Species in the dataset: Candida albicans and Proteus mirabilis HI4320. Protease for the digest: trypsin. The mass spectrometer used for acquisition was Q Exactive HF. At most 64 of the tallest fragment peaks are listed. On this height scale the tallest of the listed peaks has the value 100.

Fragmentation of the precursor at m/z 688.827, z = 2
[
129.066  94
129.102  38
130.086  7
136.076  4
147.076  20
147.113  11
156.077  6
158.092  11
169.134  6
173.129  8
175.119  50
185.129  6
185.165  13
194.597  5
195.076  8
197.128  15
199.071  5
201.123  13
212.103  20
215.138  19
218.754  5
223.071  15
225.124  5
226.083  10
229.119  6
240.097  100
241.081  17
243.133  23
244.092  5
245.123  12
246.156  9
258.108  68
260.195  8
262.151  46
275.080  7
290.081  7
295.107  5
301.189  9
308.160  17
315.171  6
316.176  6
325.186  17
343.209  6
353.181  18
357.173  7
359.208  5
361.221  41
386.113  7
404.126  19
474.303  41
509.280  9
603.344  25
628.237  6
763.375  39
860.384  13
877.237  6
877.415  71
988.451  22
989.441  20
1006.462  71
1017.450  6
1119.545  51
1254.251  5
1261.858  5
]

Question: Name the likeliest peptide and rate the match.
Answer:
1. EQIENC(cam)EIVSR (almost certain)

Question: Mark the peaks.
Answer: 158.092: y1-NH3; 175.119: y1; 215.138: int IE-CO; 225.124: int IE-H2O; 226.083: int EN-H2O; 240.097: b2-H2O; 241.081: b2-NH3; 243.133: int IE; 244.092: int EN; 245.123: y2-NH3; 258.108: b2; 262.151: y2; 275.080: int NC(cam); 290.081: int C(cam)E; 343.209: y3-H2O; 353.181: b3-H2O; 361.221: y3; 386.113: int ENC(cam)-H2O; 404.126: int ENC(cam); 474.303: y4; 603.344: y5; 763.375: y6; 860.384: y7-NH3; 877.415: y7; 988.451: y8-H2O; 989.441: y8-NH3; 1006.462: y8; 1119.545: y9